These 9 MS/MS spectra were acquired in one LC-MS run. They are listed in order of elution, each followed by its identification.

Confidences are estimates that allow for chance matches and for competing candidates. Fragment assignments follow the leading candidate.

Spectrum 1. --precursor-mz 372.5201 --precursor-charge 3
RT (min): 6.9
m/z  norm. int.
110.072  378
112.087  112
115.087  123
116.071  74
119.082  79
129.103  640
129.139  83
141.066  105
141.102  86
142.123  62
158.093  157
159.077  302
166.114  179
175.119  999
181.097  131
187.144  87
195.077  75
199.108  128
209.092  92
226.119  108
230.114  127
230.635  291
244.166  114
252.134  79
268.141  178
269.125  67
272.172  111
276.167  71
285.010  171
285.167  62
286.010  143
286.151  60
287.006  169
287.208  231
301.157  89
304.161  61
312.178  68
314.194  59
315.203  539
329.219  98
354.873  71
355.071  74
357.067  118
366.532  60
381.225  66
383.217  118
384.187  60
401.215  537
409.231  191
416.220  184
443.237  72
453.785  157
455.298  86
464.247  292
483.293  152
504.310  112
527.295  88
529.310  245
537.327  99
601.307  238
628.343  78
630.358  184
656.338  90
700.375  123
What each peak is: 175.12 is y1 +R, 276.17 is y2 +T, 464.25 is y4 +ST, 601.31 is y5 +H, 301.16 is y5^2, 700.38 is y6 +V, 158.09 is y1-NH3, 159.08 is a2, 110.07 is imm(H), 112.09 is imm(R-NH3)
Leading candidate: DATQVHSTTR
Confidence: very high, 98%
Also possible: none
Formula: C44H74N16O18; Mass error: +1.6 ppm; Explained intensity: 27%; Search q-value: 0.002; Source protein: Interferon regulatory factor 2-binding protein 2 (Irf2bp2, E9Q1P8); Organism: Mus musculus; Order taken from the database: D1-Q4, S7-T8

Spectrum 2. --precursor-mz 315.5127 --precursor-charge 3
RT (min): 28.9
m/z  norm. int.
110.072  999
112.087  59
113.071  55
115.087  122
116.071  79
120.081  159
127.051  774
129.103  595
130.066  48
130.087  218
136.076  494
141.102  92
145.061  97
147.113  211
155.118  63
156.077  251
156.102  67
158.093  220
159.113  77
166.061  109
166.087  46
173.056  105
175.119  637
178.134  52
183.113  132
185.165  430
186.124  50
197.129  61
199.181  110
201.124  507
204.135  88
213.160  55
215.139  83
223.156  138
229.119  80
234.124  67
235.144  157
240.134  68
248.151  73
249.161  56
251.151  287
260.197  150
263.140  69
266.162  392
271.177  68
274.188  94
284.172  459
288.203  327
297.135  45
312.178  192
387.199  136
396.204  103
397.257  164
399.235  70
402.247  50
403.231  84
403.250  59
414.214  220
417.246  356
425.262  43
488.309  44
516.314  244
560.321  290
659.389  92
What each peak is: 147.11 is y1 +K, 284.17 is y2 +H, 397.26 is y3 +I, 560.32 is y4 +Y, 659.39 is y5 +V, 173.06 is b2 +GD, 129.10 is y1-H2O, 130.09 is y1-NH3, 266.16 is y2-H2O, 145.06 is a2, 414.21 is int YIH, 110.07 is imm(H), 136.08 is imm(Y)
Leading candidate: GDIVYIHK
Confidence: very high, 99%
Also possible: none
Formula: C44H69N11O12; Mass error: +3.8 ppm; Explained intensity: 37%; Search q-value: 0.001; Source protein: Vinexin (Sorbs3, Q9R1Z8); Organism: Mus musculus; Order taken from the database: G1-D2

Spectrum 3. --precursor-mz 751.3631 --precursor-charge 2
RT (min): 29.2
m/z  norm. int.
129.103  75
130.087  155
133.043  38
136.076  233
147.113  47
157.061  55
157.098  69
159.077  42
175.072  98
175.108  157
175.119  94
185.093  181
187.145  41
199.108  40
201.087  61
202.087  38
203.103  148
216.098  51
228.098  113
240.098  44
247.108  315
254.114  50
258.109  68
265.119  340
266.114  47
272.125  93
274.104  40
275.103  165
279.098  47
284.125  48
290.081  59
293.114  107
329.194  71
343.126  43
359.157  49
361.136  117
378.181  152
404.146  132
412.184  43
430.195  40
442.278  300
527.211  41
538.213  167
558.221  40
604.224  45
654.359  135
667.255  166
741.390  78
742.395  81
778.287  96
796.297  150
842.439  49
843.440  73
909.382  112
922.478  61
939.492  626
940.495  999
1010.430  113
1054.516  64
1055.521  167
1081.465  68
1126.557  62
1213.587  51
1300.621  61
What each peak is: 175.12 is y1 +R, 329.19 is y3 +GP, 442.28 is y4 +L, 654.36 is y6 +PD, 741.39 is y7 +S, 842.44 is y8 +T, 939.49 is y9 +P, 1054.52 is y10 +D, 203.10 is b2 +TT, 185.09 is b2-H2O, 272.13 is b3-H2O, 359.16 is b4-H2O, 430.20 is b5-H2O, 175.11 is a2, 274.10 is int SAD, 284.13 is int ADP, 361.14 is int SSAD
Leading candidate: TTSSADPTSPDLGPR
Confidence: very high, 99%
Also possible: none
Formula: C61H100N18O26; Mass error: +4.0 ppm; Explained intensity: 30%; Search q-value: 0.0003; Source protein: Epidermal growth factor receptor kinase substrate 8-like protein 1 (Eps8l1, Q8R5F8); Organism: Mus musculus; Order taken from the database: S3-A5, P10-D11, G13-P14
Probably mixed in: EYEATLEEC(cam)C(cam)AK/2 at m/z 751.81, with 147.11 is y1, 293.11 is b2, 378.18 is y3, 538.21 is y4, 667.26 is y5, 796.30 is y6, 909.38 is y7, 1010.43 is y8, 1081.47 is y9

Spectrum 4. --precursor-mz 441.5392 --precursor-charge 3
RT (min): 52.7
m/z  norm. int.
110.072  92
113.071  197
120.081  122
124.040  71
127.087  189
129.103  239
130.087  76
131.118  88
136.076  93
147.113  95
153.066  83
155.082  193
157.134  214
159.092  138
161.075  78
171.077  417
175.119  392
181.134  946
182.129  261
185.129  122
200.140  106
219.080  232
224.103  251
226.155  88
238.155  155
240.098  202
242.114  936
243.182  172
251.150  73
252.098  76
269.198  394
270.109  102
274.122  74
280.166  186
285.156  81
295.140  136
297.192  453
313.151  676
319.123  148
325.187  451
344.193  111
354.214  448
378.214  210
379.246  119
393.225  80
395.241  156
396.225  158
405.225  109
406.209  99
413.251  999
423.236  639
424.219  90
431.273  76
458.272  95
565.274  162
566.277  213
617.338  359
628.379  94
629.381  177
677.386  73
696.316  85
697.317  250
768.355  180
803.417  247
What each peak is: 175.12 is y1 +R, 431.27 is y3 +QK, 617.34 is y5 +GE, 803.42 is y6 +W, 219.08 is a2, 159.09 is imm(W)
Leading candidate: DMIC(cam)WGEQKR
Confidence: high, 90%
Also possible: none
Formula: C55H87N17O17S2; Mass error: +3.8 ppm; Explained intensity: 10%; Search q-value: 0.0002; Source protein: Phosphomevalonate kinase (Pmvk, Q9D1G2); Organism: Mus musculus; Order taken from the database: D1-C4, G6-E7, Q8-K9

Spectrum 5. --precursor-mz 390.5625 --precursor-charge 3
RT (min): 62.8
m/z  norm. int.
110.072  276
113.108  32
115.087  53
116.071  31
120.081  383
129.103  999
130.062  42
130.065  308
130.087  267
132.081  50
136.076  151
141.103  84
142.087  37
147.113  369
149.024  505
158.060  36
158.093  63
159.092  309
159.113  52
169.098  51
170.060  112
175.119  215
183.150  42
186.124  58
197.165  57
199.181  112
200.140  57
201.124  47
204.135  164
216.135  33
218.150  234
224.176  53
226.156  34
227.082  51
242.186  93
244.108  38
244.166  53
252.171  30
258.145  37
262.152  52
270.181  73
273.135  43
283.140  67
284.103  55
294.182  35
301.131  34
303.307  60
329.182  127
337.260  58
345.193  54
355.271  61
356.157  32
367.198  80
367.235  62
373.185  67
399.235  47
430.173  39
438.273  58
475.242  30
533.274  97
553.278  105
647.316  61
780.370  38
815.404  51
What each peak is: 147.11 is y1 +K, 218.15 is y2 +A, 533.27 is y4 +WE, 647.32 is y5 +N, 815.40 is y7 +PA, 242.19 is b2 +LK, 355.27 is b3 +L, 129.10 is y1-H2O, 130.09 is y1-NH3, 200.14 is y2-H2O, 201.12 is y2-NH3, 329.18 is y3-H2O, 224.18 is b2-H2O, 337.26 is b3-H2O, 283.14 is int PAN, 430.17 is int NWE, 159.09 is imm(W)
Leading candidate: LKLPANWEAK
Confidence: very high, 99%
Also possible: none
Formula: C55H88N14O14; Mass error: +4.5 ppm; Explained intensity: 42%; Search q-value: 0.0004; Source protein: Pre-mRNA-splicing factor SYF2 (Syf2, Q9D198); Organism: Mus musculus; Order taken from the database: L1-K2, P4-A5, W7-E8

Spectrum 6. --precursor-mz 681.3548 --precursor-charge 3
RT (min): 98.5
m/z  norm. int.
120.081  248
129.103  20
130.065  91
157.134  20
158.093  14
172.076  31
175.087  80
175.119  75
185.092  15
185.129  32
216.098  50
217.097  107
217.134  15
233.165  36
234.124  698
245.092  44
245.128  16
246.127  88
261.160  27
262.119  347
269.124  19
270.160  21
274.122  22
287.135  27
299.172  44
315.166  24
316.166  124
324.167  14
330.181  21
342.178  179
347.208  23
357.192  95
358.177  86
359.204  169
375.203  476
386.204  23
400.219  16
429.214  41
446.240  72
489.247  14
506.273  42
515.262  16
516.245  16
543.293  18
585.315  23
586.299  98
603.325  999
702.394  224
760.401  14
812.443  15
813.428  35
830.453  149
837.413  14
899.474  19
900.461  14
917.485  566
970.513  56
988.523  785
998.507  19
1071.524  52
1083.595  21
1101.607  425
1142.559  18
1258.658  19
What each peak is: 175.12 is y1 +R, 837.41 is y6, 1071.52 is y8 +PH, 1142.56 is y9 +A, 274.12 is b2 +C(cam)L, 603.33 is b11^2, 158.09 is y1-NH3, 246.13 is a2
Leading candidate: C(cam)LVETLALAPHEEYIQR
Confidence: high, 90%
Also possible: none
Formula: C90H144N24O28S; Mass error: +6.0 ppm; Explained intensity: 18%; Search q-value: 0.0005; Source protein: Protein O-mannosyl-transferase TMTC3 (Tmtc3, Q8BRH0); Organism: Mus musculus; Order taken from the database: C1-L2, V3-L8, P10-H11, E12-Q16

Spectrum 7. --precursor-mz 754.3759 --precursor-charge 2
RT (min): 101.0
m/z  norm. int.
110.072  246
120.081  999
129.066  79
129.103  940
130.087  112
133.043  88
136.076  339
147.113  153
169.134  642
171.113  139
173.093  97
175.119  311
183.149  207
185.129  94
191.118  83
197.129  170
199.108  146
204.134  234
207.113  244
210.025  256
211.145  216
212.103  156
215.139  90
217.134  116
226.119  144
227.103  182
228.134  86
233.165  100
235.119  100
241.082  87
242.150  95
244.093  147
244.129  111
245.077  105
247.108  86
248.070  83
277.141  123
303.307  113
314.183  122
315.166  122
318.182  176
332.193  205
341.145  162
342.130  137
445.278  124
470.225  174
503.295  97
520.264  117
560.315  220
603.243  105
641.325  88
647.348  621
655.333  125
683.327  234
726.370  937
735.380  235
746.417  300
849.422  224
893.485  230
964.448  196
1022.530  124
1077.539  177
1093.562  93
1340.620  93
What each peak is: 147.11 is y1 +K, 204.13 is y2 +G, 332.19 is y3 +Q, 445.28 is y4 +I, 129.10 is y1-H2O, 130.09 is y1-NH3, 314.18 is y3-H2O, 315.17 is y3-NH3, 217.13 is a2, 120.08 is imm(F)
Leading candidate: FPNEFDELAIQGK
Confidence: high, 90%
Also possible: none
Formula: C69H102N16O22; Mass error: +1.2 ppm; Explained intensity: 24%; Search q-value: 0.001; Source protein: Leucine-rich repeat serine/threonine-protein kinase 2 (Lrrk2, Q5S006); Organism: Mus musculus; Order taken from the database: F1-A9

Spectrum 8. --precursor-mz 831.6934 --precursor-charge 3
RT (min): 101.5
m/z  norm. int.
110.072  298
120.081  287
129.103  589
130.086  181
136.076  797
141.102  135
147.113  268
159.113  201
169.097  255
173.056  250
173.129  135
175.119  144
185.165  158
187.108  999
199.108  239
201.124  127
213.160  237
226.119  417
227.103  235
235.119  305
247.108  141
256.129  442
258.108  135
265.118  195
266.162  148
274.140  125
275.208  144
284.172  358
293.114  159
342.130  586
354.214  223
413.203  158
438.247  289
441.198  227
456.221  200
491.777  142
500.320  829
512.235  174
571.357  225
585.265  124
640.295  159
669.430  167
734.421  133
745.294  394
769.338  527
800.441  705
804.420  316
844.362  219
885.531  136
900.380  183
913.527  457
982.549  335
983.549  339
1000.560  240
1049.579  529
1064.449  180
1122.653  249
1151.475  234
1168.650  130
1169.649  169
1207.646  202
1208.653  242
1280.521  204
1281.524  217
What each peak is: 147.11 is y1 +K, 284.17 is y2 +H, 456.22 is y4 +GD, 585.27 is y5 +E, 745.29 is y6 +C(cam), 844.36 is y7 +V, 1064.45 is y9 +GY, 1151.48 is y10 +S, 1280.52 is y11 +E, 441.20 is b4, 129.10 is y1-H2O, 130.09 is y1-NH3, 266.16 is y2-H2O, 187.11 is a2, 413.20 is a4, 342.13 is int PED, 512.24 is int PEDVA, 640.30 is int PEDVAQ, 110.07 is imm(H), 136.08 is imm(Y), 1281.52 is y11 isotope
Leading candidate: DVPEDVAQEMVESGYVC(cam)EGDHK
Confidence: high, 90%
Also possible: none
Formula: C103H157N27O41S2; Mass error: +4.5 ppm; Explained intensity: 37%; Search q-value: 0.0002; Source protein: Serine/threonine-protein kinase WNK1 (Wnk1, P83741); Organism: Mus musculus; Order taken from the database: D1-E4, D5-V11, G14-Y15, G19-D20

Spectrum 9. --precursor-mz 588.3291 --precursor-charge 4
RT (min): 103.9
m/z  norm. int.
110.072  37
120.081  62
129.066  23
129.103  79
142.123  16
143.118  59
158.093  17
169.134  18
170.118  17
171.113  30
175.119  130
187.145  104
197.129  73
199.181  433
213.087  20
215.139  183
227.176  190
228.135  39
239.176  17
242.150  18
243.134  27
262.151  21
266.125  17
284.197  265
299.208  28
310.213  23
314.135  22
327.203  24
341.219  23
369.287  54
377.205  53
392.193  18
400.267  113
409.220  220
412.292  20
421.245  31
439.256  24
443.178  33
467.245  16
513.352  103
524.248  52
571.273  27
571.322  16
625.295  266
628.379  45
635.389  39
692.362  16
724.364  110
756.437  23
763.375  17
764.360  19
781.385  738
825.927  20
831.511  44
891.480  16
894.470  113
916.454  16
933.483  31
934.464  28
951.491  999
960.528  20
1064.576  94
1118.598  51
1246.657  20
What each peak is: 175.12 is y1 +R, 400.27 is y3 +PK, 513.35 is y4 +I, 628.38 is y5 +D, 756.44 is y6 +Q, 960.53 is y8 +GF, 1118.60 is y10 +GT, 1246.66 is y11 +Q, 692.36 is y12^2 +H, 243.13 is b2 +EI, 158.09 is y1-NH3, 825.93 is y15-NH3^2, 439.26 is b4-H2O, 215.14 is a2, 110.07 is imm(H), 120.08 is imm(F)
Leading candidate: EILTLLQGVHQGTGFQDIPKR
Confidence: very high, 99%
Also possible: none
Formula: C105H172N30O31; Mass error: +2.9 ppm; Explained intensity: 16%; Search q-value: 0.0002; Source protein: Translin (Tsn, Q62348); Organism: Mus musculus; Order taken from the database: E1-I2, L3-V9, G12-T13, G14-F15, P19-K20

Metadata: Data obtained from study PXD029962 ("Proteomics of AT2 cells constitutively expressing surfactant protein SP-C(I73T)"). Organism: Mus musculus. Conditions of this sample: strain: C57BL/6J; material: isolated lung alveolar type 2 cells; genotype: Sftpc I73T knock-in with Emc3 deletion in AT2 cells (I73T/CreERT;Emc3 flox/flox). Proteins were proteolysed with trypsin. Acquisition: HCD on Q Exactive HF.